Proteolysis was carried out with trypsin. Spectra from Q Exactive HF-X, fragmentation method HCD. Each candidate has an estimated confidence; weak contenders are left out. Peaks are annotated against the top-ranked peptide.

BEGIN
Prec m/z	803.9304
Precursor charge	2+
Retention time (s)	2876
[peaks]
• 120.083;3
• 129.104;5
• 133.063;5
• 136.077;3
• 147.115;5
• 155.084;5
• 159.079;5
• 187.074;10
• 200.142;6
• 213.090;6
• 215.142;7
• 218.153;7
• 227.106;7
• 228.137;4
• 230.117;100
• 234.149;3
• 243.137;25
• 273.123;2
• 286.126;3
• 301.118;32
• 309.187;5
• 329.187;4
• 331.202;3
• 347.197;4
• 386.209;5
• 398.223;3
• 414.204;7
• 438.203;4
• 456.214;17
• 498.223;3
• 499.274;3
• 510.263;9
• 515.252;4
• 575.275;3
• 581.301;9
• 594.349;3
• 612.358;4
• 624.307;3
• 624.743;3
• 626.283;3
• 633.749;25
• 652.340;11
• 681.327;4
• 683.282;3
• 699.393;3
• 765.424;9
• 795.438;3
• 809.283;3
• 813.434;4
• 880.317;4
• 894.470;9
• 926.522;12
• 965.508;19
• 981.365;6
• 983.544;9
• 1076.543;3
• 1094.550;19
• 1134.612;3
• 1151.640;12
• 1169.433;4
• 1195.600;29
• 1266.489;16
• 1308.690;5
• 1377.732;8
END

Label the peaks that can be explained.
133.063 = y1; 230.117 = y2; 456.214 = y4; 624.307 = y6; 681.327 = y7; 398.223 = b3; 499.274 = b4; 612.358 = b5; 699.393 = b6; 813.434 = b7; 926.522 = b8; 983.544 = b9; 1151.640 = b11; 1377.732 = b13; 213.090 = y2-NH3; 438.203 = y4-H2O; 594.349 = b5-H2O; 1134.612 = b11-NH3; 120.083 = imm(F)

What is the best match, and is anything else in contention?
#1 FLHTLSNLGPAPEPN - near certain

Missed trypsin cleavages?
None were missed.

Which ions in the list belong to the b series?
b3, b4, b5, b6, b7, b8, b9, b11 and b13.

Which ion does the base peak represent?
The signal at m/z 230.117 is annotated y2: the last 2 residues (PN), charge 1+.